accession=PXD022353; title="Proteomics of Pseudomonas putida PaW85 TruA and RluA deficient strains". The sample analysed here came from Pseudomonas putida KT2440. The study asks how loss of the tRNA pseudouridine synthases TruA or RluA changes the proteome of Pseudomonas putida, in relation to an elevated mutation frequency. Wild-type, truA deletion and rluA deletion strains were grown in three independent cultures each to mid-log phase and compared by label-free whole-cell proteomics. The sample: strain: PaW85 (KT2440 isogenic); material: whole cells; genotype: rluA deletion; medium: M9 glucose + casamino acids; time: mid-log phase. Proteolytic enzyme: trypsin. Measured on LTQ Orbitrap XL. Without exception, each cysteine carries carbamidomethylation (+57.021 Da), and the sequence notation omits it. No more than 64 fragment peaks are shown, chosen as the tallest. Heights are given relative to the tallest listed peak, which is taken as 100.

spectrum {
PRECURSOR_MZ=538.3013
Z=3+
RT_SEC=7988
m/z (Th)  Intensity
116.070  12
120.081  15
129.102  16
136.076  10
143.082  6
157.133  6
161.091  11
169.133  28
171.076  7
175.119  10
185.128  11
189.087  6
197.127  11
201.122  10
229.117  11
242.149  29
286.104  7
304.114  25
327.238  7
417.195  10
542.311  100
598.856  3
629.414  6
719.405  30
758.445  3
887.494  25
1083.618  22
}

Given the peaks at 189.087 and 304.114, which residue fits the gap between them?
The match is aspartate (D): gap 115.027, residue mass 115.027.

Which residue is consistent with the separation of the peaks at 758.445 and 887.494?
The match is glutamate (E): gap 129.049, residue mass 129.043.

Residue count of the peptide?
A total of 15 residues.

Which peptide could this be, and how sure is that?
STDLIPVEEGVGKIR (0.99)

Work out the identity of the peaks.
| m/z | ion |
|---|---|
| 175.119 | y1 |
| 629.414 | y6 |
| 758.445 | y7 |
| 887.494 | y8 |
| 1083.618 | y10 |
| 542.311 | y10++ |
| 598.856 | y11++ |
| 189.087 | b2 |
| 304.114 | b3 |
| 417.195 | b4 |
| 171.076 | b2-H2O |
| 286.104 | b3-H2O |
| 161.091 | a2 |
| 169.133 | int PV-CO |
| 197.127 | int PV |
| 201.122 | int DL-CO |
| 229.117 | int DL |

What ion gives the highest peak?
m/z 542.311 = y10++; the last 10 residues (PVEEGVGKIR), charge 2+.

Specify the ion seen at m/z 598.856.
The ion observed at m/z 598.856 is y11++. It represents the last 11 residues (IPVEEGVGKIR), charge 2+.

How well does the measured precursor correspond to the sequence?
The error is -0.7 ppm relative to the theoretical m/z of 538.3017.

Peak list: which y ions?
y1, y6, y7, y8, y10 and y11.